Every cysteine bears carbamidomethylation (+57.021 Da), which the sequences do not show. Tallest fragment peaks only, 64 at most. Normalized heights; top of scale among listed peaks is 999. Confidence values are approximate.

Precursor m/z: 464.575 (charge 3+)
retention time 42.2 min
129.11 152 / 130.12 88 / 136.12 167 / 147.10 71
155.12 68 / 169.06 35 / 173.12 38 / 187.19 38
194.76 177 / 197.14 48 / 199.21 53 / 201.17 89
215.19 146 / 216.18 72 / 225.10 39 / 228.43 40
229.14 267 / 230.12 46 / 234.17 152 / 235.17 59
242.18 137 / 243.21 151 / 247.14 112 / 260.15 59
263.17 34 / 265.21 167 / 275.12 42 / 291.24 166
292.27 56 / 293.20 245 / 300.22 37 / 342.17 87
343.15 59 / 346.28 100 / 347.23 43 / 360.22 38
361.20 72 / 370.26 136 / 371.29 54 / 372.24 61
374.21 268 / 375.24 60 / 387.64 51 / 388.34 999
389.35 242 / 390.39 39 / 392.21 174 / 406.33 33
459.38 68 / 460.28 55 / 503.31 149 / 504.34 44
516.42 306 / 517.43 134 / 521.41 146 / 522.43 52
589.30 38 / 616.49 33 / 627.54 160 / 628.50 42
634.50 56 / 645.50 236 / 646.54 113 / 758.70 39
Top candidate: EYVEILEGAPGSK
Estimated probability: 99%
Molecular formula: C62H98N14O22 | Explained intensity: 59% | Bond coverage: 11 of 12 | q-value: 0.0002
Interpreted peaks: 129.11 (y1-H2O) | 136.12 (immonium Y) | 147.10 (y1) | 194.76 (y4²⁺) | 234.17 (y2) | 265.21 (a2) | 291.24 (y3) | 293.20 (b2) | 370.26 (y4-H2O) | 374.21 (b6²⁺ or b3-H2O) | 388.34 (y4) | 389.35 (y4 13C) | 392.21 (b3) | 459.38 (y5) | 516.42 (y6) | 517.43 (y6 13C) | 521.41 (b4) | 522.43 (b4 13C) | 616.49 (b5-H2O) | 634.50 (b5) | 645.50 (y7) | 646.54 (y7 13C)

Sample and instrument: This sample is of Sus scrofa domesticus origin. Conditions of this sample: strain: Yorkshire; material: seminal plasma extracellular vesicles; extract: ultracentrifugation-isolated vesicles, urea lysis, FASP trypsin digest. The enzyme used for digestion was trypsin. Fragmentation: HCD; instrument: Orbitrap Fusion. Fragment tolerance: 0.5 m/z.